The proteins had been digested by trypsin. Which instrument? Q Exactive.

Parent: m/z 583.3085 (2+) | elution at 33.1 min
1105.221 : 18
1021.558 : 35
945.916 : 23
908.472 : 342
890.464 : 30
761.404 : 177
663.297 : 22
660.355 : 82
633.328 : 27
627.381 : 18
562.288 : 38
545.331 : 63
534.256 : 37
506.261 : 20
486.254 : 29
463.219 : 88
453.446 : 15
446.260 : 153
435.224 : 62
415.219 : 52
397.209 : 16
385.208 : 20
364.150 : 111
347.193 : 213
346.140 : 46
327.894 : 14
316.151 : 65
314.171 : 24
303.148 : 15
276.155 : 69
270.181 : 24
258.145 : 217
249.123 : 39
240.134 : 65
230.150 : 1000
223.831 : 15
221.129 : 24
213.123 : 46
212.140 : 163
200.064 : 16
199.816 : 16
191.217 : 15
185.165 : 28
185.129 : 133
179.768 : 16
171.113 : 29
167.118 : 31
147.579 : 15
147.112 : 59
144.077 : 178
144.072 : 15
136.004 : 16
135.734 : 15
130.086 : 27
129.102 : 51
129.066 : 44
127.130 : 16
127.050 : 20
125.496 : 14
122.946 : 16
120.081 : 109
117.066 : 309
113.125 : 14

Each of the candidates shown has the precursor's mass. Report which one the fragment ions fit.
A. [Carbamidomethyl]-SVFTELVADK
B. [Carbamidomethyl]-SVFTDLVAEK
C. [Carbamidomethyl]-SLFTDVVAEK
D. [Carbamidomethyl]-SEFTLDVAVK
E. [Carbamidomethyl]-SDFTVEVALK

C, peptide [Carbamidomethyl]-SLFTDVVAEK.

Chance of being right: 85%
Fragment annotation: a2 = 230.15; y8 = 908.47; a1 = 117.07; b2 = 258.15; y3 = 347.19; y7 = 761.40; y4 = 446.26; int. FTD = 364.15; immonium F = 120.08; int. FTDV = 463.22; y6 = 660.36; y2 = 276.16; int. TDV = 316.15; b2-18 = 240.13; y5 = 545.33; y1 = 147.11; int. TDVV = 415.22; y1-18 = 129.10; int. FTD-18 = 346.14; int. FT = 249.12; y9 = 1021.56; b8 = 890.46; int. VA = 171.11; y1-17 = 130.09; int. FT-28 = 221.13; int. VVA = 270.18; int. DVV = 314.17; int. DVVA = 385.21; b4 = 506.26